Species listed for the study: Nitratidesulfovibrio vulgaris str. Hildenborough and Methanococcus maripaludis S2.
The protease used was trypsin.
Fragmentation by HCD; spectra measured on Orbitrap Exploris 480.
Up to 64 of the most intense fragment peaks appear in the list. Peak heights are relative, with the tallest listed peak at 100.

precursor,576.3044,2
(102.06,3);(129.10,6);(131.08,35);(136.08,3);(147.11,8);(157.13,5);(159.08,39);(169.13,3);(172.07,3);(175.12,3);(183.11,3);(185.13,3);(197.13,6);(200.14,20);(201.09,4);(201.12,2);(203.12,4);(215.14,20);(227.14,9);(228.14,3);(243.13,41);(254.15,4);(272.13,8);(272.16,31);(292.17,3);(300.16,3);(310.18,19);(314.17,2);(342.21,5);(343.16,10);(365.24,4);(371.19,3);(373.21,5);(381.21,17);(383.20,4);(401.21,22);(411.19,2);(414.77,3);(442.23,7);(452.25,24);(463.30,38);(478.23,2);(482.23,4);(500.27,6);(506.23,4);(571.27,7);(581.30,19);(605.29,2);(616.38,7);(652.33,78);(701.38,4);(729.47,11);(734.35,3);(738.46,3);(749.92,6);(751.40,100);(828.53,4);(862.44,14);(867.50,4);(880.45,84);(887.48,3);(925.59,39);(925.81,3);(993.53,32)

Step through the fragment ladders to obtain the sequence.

The neutral mass of the precursor (m/z 576.3044, 2+) is 1150.594 Da.

The y series goes from the C-terminus, and its starting value is water plus a proton (19.018):
y1 147.11: +128.09 = K
y2 310.18: +163.07 = Y
y3 381.21: +71.03 = A
y4 452.25: +71.04 = A
y5 581.30: +129.05 = E
y6 652.33: +71.03 = A
y7 751.40: +99.07 = V
y8 880.45: +129.05 = E
y9 993.53: +113.08 = L/I
Gap from the last y ion to MH+: 158.07 = a mass that would fit A + S, or G + T

Stepping through the b ions from the N-terminus, beginning from a proton (1.007):
b2 159.08: +158.07 = a mass that would fit A + S, or G + T
b3 272.16: +113.08 = L/I
b4 401.21: +129.05 = E

These steps get as far as <158.07>LEVAEAAYK, leaving the gaps open. L stands for leucine or isoleucine, which have the same mass.

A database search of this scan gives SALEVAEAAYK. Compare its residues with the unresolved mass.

158.07: SA, 158.069 by calculation
Total: 1150.587 Da calculated, 1150.594 Da from the precursor.

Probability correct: 99%
Annotation:
mz,ion
102.06,immonium E
129.10,y1-H2O
131.08,a2
136.08,immonium Y
147.11,y1
157.13,internal-AL-CO
159.08,b2
185.13,internal-AL
201.09,internal-AE
215.14,internal-LE-CO
243.13,internal-LE
254.15,b3-H2O
272.13,internal-AEA
272.16,b3
292.17,y2-H2O
300.16,internal-EVA
310.18,y2
314.17,internal-ALE
342.21,internal-LEV
343.16,internal-AEAA
371.19,internal-VAEA
373.21,a4
381.21,y3
383.20,b4-H2O
401.21,b4
452.25,y4
581.30,y5
652.33,y6
751.40,y7
862.44,y8-H2O
880.45,y8
993.53,y9
Further peaks fit a co-eluting peptide: NIPVIAKLER (2+, m/z 576.86): y1 175.12, b2 228.14, y5 616.38, y6 729.47, y7 828.53, y8 925.59